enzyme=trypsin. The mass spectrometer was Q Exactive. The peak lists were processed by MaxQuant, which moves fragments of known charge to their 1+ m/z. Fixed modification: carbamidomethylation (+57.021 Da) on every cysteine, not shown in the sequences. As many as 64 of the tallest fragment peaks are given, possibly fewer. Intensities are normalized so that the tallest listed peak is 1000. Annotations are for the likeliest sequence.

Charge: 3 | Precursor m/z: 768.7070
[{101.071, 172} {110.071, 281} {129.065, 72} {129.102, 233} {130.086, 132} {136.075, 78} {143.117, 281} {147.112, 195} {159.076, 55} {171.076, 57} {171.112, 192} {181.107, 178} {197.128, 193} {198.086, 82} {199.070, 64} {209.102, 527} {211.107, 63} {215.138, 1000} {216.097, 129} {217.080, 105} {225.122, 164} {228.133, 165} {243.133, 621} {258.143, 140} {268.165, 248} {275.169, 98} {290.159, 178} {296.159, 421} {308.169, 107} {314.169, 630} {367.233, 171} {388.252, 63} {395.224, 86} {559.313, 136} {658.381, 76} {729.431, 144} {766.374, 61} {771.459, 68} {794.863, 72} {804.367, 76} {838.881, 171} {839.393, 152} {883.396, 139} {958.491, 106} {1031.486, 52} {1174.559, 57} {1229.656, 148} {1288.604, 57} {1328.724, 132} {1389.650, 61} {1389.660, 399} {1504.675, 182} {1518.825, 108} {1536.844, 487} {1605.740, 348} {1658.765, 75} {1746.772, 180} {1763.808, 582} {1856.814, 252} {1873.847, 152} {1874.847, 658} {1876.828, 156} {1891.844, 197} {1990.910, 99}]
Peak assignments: immonium Q = 101.071 | y(1)-18 = 129.102 | y(1)-17 = 130.086 | internal AV-28 = 143.117 | y(1) = 147.112 | internal SA = 159.076 | internal AV = 171.112 | internal QS-18 = 198.086 | internal TD-18 = 199.070 | a(2) = 215.138 | internal QS = 216.097 | internal TD = 217.080 | b(2)-18 = 225.122 | internal VQ = 228.133 | b(2) = 243.133 | y(2)-17 = 258.143 | y(2) = 275.169 | b(3)-18 = 296.159 | b(3) = 314.169 | y(3) = 388.252 | b(4)-18 = 395.224 | y(6) = 729.431 | y(14)-17^2 = 794.863 | y(15)^2 = 838.881 | y(8) = 958.491 | y(19)^2 = 1031.486 | y(10) = 1174.559 | y(11) = 1288.604 | y(12) = 1389.660 | y(13) = 1504.675 | y(14) = 1605.740 | y(15)-18 = 1658.765 | y(16)-17 = 1746.772 | y(16) = 1763.808 | y(17)-18 = 1873.847 | y(17)-17 = 1874.847 | y(17) = 1891.844 | y(18) = 1990.910
Matches:
- ELAVQSATDTNTDNDRANLQK [0.99]
PTMs: none; Calculated mass: 2303.0989 Da; Error: +0.1 ppm; Matched intensity: 67%; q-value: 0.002; Order not shown by the fragments: E1-L2, T12-D13, N14-D15, R16-N18